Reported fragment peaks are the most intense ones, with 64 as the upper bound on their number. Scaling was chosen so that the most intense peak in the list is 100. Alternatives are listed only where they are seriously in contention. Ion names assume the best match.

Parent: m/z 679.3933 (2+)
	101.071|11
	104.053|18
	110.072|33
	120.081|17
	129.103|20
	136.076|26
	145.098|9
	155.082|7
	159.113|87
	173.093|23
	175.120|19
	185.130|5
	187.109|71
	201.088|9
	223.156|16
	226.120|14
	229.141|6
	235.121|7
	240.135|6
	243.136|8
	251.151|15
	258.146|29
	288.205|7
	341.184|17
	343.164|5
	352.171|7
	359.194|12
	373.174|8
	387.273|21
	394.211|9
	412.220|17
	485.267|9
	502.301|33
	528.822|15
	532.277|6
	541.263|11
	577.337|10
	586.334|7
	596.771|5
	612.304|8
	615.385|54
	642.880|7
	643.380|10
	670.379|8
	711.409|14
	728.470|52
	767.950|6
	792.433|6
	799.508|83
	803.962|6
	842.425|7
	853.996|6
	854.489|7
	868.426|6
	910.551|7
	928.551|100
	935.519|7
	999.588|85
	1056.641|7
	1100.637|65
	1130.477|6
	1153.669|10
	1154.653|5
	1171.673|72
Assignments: 175.120 (y1 +R), 288.205 (y2 +L), 387.273 (y3 +V), 502.301 (y4 +D), 615.385 (y5 +L), 728.470 (y6 +L), 799.508 (y7 +A), 928.551 (y8 +E), 999.588 (y9 +A), 1100.637 (y10 +T), 1171.673 (y11 +A), 187.109 (b2 +SV), 258.146 (b3 +A), 359.194 (b4 +T), 1153.669 (y11-H2O), 1154.653 (y11-NH3), 577.337 (y11-H2O^2+), 240.135 (b3-H2O), 341.184 (b4-H2O), 412.220 (b5-H2O), 541.263 (b6-H2O), 612.304 (b7-H2O), 159.113 (a2), 670.379 (precursor-H2O^2+), 145.098 (int AT-CO), 155.082 (int AT-H2O), 173.093 (int AT), 185.130 (int AL), 201.088 (int AE), 373.174 (int ATAE)
Top hit: SVATAEALLDVLR
Reliability: 99%
Chemical formula: C59H104N16O20; Precursor mass error: +7.9 ppm; Intensity explained: 73%; Bond coverage: 11 of 12; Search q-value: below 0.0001; Species: Nitratidesulfovibrio vulgaris; Order not shown by the fragments: S1-V2

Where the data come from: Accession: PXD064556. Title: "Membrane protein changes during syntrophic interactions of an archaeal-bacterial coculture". Organisms in this study: Nitratidesulfovibrio vulgaris str. Hildenborough and Methanococcus maripaludis S2. The study examines how membrane proteins change when the methanogenic archaeon Methanococcus maripaludis grows in syntrophic coculture with the bacterium Desulfovibrio vulgaris. Monocultures of each partner and cocultures were grown anaerobically in CCMA medium to stationary phase, in 5 biological replicates each, and analysed by label-free proteomics. Recorded for this sample: material: whole cells; medium: CCMA medium, anaerobic, 37 °C; time: stationary phase. Proteolysis: trypsin. Spectra from Orbitrap Exploris 480, fragmentation method HCD.